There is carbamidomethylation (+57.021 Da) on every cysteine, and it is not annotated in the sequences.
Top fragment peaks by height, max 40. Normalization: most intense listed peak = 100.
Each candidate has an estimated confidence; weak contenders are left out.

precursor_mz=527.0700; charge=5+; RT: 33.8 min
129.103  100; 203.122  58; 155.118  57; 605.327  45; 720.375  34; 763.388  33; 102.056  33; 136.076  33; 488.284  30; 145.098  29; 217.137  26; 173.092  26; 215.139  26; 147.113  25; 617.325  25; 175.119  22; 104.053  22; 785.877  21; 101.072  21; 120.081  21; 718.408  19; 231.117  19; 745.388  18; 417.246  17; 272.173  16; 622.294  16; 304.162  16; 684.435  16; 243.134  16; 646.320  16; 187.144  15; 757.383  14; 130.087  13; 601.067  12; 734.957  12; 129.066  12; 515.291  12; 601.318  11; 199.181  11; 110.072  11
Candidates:
* VMLESEREQNVKNQDLISENKK (prob. 90%)
Molecular formula: C109H187N33O40S; Calculated mass: 2630.3334 Da; Intensity explained: 43%; Bonds covered: 6 of 21; Precursor neutral mass: 2630.314 Da; Order not shown by the fragments: V1-M2, S5-L16, S18-K21
Peaks accounted for: 147.113 = y1, 605.327 = y5, 718.408 = y6, 720.375 = y18 3+, 763.388 = y19 3+, 231.117 = b2, 129.103 = y1-H2O, 130.087 = y1-NH3, 203.122 = a2, 101.072 = Q immonium, 102.056 = E immonium, 104.053 = M immonium

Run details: Sample species: Homo sapiens. The proteins were cleaved with trypsin. For these spectra the fragmentation method was HCD.